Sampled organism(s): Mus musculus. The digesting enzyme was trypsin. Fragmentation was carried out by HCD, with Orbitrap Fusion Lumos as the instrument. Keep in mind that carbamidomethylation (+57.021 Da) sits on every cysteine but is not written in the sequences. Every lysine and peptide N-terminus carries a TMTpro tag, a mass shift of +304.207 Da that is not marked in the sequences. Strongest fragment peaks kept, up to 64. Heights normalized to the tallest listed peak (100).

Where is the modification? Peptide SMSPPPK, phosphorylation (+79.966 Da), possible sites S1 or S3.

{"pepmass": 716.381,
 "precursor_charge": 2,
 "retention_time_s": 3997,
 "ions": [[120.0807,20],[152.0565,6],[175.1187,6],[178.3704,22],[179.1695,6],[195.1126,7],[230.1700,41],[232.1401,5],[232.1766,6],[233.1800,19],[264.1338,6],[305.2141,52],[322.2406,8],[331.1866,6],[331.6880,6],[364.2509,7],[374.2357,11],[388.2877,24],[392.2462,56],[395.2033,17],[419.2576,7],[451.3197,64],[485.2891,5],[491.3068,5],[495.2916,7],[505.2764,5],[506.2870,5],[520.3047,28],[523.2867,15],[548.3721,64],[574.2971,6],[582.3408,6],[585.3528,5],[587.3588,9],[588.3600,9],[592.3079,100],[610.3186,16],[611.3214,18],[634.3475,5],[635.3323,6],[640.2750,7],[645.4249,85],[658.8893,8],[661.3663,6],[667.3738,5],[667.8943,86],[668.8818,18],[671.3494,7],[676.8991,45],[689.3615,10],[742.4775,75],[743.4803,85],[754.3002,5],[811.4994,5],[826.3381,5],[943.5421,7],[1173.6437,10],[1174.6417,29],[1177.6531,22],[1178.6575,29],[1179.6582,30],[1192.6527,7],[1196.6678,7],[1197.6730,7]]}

The site of modification is S3; the peptide is SMS[Phospho]PPPK. b1 at 392.2462 and b2 at 523.2867: consistent with S3, not with S1.

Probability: 0.99
Labelled peaks:
- b3-H3PO4, 592.31
- y3, 645.42
- y4, 742.48
- y2, 548.37
- y1, 451.32
- b1, 392.25
- tag ion, 305.21
- b2, 523.29
- b4-H3PO4, 689.36
- a2, 495.29
- a1, 364.25
- y5-H3PO4, 811.50
- b2-H2O, 505.28